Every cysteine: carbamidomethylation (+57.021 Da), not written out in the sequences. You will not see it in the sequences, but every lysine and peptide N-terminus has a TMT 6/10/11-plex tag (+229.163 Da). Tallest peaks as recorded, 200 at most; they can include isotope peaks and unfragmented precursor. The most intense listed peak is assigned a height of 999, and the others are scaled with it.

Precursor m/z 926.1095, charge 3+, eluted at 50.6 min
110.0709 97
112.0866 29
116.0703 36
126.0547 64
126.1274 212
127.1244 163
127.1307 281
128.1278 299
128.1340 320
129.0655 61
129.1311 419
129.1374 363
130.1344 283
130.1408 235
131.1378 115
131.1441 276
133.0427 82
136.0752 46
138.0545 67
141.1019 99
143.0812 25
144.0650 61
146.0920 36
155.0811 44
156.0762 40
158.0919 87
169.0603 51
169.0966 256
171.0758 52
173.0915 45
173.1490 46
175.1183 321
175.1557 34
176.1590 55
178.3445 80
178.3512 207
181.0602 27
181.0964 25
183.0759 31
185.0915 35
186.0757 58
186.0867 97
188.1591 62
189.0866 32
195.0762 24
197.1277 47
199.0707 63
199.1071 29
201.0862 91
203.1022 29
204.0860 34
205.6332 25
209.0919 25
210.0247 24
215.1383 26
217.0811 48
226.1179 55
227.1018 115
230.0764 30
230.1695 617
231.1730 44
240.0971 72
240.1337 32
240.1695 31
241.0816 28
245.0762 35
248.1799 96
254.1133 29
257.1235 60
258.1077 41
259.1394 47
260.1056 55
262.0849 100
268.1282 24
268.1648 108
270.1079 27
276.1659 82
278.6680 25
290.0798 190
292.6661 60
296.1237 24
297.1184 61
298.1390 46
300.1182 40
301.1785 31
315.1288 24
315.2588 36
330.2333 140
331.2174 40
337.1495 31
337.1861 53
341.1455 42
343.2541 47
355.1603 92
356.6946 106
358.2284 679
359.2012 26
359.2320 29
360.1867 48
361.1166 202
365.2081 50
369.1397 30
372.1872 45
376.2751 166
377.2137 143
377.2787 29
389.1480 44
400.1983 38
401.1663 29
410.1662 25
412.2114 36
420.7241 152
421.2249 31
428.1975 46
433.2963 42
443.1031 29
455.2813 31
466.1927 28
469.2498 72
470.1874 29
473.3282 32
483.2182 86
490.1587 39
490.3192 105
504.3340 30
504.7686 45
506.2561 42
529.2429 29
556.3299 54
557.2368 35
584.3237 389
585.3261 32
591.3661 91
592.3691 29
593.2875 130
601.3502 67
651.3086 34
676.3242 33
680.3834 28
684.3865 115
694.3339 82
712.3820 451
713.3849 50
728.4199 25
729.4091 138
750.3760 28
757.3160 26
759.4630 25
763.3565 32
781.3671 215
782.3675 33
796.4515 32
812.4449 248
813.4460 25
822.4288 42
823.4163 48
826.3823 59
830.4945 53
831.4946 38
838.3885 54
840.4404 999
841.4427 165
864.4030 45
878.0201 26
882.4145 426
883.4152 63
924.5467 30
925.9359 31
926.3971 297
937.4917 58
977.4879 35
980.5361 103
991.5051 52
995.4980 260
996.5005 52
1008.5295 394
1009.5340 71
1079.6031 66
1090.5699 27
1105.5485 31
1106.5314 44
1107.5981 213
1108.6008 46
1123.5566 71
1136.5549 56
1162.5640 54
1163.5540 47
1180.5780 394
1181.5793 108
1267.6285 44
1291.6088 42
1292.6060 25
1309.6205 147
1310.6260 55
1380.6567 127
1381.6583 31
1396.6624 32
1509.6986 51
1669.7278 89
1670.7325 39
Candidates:
1. QPEQQPAVCEAEGQLTSTSETTR - 99%
Formula: C110[13C]4H187N32[15N]O45S; Explained intensity: 76%; Source protein: STE20-like serine/threonine-protein kinase (Slk, O54988); Taxon: Mus musculus; Stretches of unproven order: none
Fragment ions: 175.1183 -> y_1, 276.1659 -> y_2, 377.2137 -> y_3, 506.2561 -> y_4, 593.2875 -> y_5, 694.3339 -> y_6, 781.3671 -> y_7, 882.4145 -> y_8, 995.4980 -> y_9, 1123.5566 -> y_10, 1180.5780 -> y_11, 1309.6205 -> y_12, 1380.6567 -> y_13, 1509.6986 -> y_14, 1669.7278 -> y_15, 358.2284 -> b_1, 455.2813 -> b_2, 584.3237 -> b_3, 712.3820 -> b_4, 840.4404 -> b_5, 937.4917 -> b_6, 1008.5295 -> b_7, 1107.5981 -> b_8, 1267.6285 -> b_9, 1396.6624 -> b_10, 158.0919 -> y_1-NH3, 259.1394 -> y_2-NH3, 359.2012 -> y_3-H2O, 360.1867 -> y_3-NH3, 676.3242 -> y_6-H2O, 763.3565 -> y_7-H2O, 864.4030 -> y_8-H2O, 977.4879 -> y_9-H2O, 1105.5485 -> y_10-H2O, 1106.5314 -> y_10-NH3, 1162.5640 -> y_11-H2O, 1291.6088 -> y_12-H2O, 822.4288 -> b_5-H2O, 823.4163 -> b_5-NH3, 991.5051 -> b_7-NH3, 1090.5699 -> b_8-NH3, 330.2333 -> a_1, 556.3299 -> a_3, 684.3865 -> a_4, 812.4449 -> a_5, 980.5361 -> a_7, 1079.6031 -> a_8, 141.1019 -> int PA-CO, 169.0966 -> int PA, 171.0758 -> int TS-H2O, 173.0915 -> int EA-CO, 183.0759 -> int EA-H2O, 185.0915 -> int TT-H2O, 186.0867 -> int GQ, 189.0866 -> int TS, 197.1277 -> int LT-H2O, 199.0707 -> int SE-H2O, 199.1071 -> int PE-CO, 201.0862 -> int EA, 203.1022 -> int TT, 209.0919 -> int PE-H2O, 215.1383 -> int LT, 217.0811 -> int SE, 226.1179 -> int QP, 227.1018 -> int PE, 240.0971 -> int EQ-H2O, 257.1235 -> int QQ, 258.1077 -> int EQ, 260.1056 -> int VC, 262.0849 -> int CE-CO, 268.1648 -> int PAV, 290.0798 -> int CE, 297.1184 -> int EGQ-H2O, 315.1288 -> int EGQ, 337.1495 -> int PEQ-H2O, 355.1603 -> int PEQ, 361.1166 -> int CEA, 389.1480 -> int VCE, 428.1975 -> int PAVC, 483.2182 -> int PEQQ, 490.1587 -> int CEAE, 557.2368 -> int PAVCE, 651.3086 -> int PEQQPA, 112.0866 -> immonium R-NH3, 133.0427 -> immonium C(cam), 230.1695 -> intact tag, 126.1274 -> reporter, 127.1244 -> reporter, 127.1307 -> reporter, 128.1278 -> reporter, 128.1340 -> reporter, 129.1311 -> reporter, 129.1374 -> reporter, 130.1344 -> reporter, 130.1408 -> reporter, 131.1378 -> reporter, 131.1441 -> reporter, 231.1730 -> intact tag iso1, 359.2320 -> b_1 iso1, 585.3261 -> b_3 iso1, 713.3849 -> b_4 iso1, 782.3675 -> y_7 iso1, 813.4460 -> a_5 iso1, 841.4427 -> b_5 iso1, 883.4152 -> y_8 iso1, 996.5005 -> y_9 iso1, 1009.5340 -> b_7 iso1, 1108.6008 -> b_8 iso1, 1181.5793 -> y_11 iso1, 1292.6060 -> y_12-H2O iso1, 1310.6260 -> y_12 iso1, 1381.6583 -> y_13 iso1, 1670.7325 -> y_15 iso1

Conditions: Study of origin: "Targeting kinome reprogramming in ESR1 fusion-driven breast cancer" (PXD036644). Organisms in this study: Homo sapiens and Mus musculus. The study profiles proteome, phosphoproteome and enriched kinome of estrogen receptor-positive breast cancer patient-derived xenograft tumors, including ESR1 fusion-driven models, to find kinase reprogramming that could be targeted. Tumors were compared in multiplexed TMT experiments with deep fractionation and by targeted kinobead assays. Sample conditions: material: patient-derived xenograft tumor; clinical group: ER-positive breast cancer; fraction: 04. Cleaved with trypsin. The spectra come from LTQ Orbitrap, and fragmentation was by HCD.